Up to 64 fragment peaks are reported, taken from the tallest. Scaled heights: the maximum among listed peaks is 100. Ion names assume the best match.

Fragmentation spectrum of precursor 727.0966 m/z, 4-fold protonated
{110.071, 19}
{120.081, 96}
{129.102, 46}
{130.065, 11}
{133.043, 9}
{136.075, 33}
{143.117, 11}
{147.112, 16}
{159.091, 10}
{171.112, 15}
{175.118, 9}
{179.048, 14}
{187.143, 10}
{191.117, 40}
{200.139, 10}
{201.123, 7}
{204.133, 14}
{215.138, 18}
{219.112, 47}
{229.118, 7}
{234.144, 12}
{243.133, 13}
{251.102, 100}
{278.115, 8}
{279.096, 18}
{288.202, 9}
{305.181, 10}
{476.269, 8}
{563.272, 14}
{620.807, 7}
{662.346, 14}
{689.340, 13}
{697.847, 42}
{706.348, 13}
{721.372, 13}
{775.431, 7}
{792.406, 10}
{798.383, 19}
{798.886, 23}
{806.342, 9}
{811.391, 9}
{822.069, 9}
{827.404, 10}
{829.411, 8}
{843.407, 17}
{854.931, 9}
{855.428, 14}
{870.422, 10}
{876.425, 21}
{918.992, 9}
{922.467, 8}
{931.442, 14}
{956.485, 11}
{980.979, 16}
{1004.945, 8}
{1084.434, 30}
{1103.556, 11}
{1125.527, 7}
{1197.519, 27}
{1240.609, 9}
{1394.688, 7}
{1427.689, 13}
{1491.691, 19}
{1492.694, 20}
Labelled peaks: 147.112 is y_1, 204.133 is y_2, 305.181 is y_3, 706.348 is y_6, 843.407 is y_7, 956.485 is y_8, 1103.556 is y_9, 1240.609 is y_10, 620.807 is y_10(2+), 1394.688 is y_12, 697.847 is y_12(2+), 798.383 is y_14(2+), 854.931 is y_15(2+), 827.404 is y_22(3+), 876.425 is y_23(3+), 279.096 is b_2, 1084.434 is b_9, 1197.519 is b_10, 129.102 is y_1-H2O, 689.340 is y_12-NH3(2+), 1491.691 is y_13-NH3, 251.102 is a_2, 201.123 is int LS, 215.138 is int EL-CO, 243.133 is int EL, 110.071 is imm. H, 120.081 is imm. F, 136.075 is imm. Y, 159.091 is imm. W, 798.886 is y_14(2+) 13C, 855.428 is y_15(2+) 13C, 1492.694 is y_13-NH3 13C
Best hit: DYFGAHTYELLSNPGHFIHTNWTGK
Assignment confidence: 99%
PTMs: none; Calculated mass: 2904.3620 Da; Precursor error: -1.6 ppm; Explained intensity: 64%; Backbone bonds with an ion: 14 of 24; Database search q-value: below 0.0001; Neutral mass: 2904.357 Da; Residues whose order the peaks leave open: D1-Y2, G4-E9, S12-N13, P14-G15, T20-W22

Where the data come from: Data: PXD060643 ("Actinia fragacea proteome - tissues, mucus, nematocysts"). The sample derives from Actinia fragacea. Sample conditions: material: nematocysts; extract: SDT buffer protein extract, trypsin digest. Peptides were generated by digestion with trypsin. The instrument was Q Exactive HF.